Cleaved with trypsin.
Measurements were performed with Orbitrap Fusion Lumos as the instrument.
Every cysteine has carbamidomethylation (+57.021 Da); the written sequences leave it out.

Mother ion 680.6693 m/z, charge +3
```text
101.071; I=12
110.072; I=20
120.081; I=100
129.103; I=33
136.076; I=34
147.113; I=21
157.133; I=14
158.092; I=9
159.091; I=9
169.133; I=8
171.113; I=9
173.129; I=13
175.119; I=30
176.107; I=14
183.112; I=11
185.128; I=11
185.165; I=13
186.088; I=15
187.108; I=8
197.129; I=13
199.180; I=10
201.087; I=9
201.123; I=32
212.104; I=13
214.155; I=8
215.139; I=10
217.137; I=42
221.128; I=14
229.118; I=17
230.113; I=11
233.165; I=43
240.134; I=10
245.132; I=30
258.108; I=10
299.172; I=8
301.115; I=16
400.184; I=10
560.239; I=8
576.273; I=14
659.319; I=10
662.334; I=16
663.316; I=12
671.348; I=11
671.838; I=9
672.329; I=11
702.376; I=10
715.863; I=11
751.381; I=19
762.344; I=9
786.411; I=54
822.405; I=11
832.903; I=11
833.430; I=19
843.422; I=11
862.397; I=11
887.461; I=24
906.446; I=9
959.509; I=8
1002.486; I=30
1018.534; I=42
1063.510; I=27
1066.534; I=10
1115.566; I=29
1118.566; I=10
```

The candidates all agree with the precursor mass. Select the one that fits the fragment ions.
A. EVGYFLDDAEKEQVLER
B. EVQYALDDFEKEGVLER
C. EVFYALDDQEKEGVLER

C, EVFYALDDQEKEGVLER. Number of matched b and y ions: 3 for A, 5 for B and 9 for C.

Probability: 0.99
Peaks accounted for: 101.071 [imm Q] | 120.081 [imm F] | 136.076 [imm Y] | 158.092 [y1-NH3] | 175.119 [y1] | 201.123 [a2] | 229.118 [b2] | 659.319 [y11++] | 702.376 [y6] | 715.863 [y12++] | 751.381 [y13++] | 832.903 [y14++] | 906.446 [y15++] | 959.509 [y8]